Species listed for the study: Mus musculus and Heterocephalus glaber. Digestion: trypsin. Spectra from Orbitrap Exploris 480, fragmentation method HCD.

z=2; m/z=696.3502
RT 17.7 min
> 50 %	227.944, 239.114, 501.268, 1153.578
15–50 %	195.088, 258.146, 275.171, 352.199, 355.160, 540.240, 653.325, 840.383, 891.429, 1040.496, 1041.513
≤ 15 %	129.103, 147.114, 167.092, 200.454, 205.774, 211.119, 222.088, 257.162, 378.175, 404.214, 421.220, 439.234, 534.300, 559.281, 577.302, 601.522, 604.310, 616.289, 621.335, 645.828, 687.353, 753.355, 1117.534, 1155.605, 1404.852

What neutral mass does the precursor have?
The calculation (m/z − 1.00728) × 2 returns 1390.686 Da.

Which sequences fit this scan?
THLSLSHDPEQK
Est. probability: 0.99

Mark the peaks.
147.114 = y1 +K, 275.171 = y2 +Q, 404.214 = y3 +E, 501.268 = y4 +P, 616.289 = y5 +D, 753.355 = y6 +H, 840.383 = y7 +S, 1040.496 = y9 +SL, 1153.578 = y10 +L, 577.302 = y10^2+, 645.828 = y11^2+ +H, 239.114 = b2 +TH, 352.199 = b3 +L, 439.234 = b4 +S, 891.429 = b8, 1117.534 = b10 +PE, 129.103 = y1-18, 257.162 = y2-18, 258.146 = y2-17, 421.220 = b4-18, 534.300 = b5-18, 621.335 = b6-18, 211.119 = a2, 687.353 = parent-18^2+, 355.160 = int. PEQ

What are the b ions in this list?
b2, b3, b4, b8 and b10.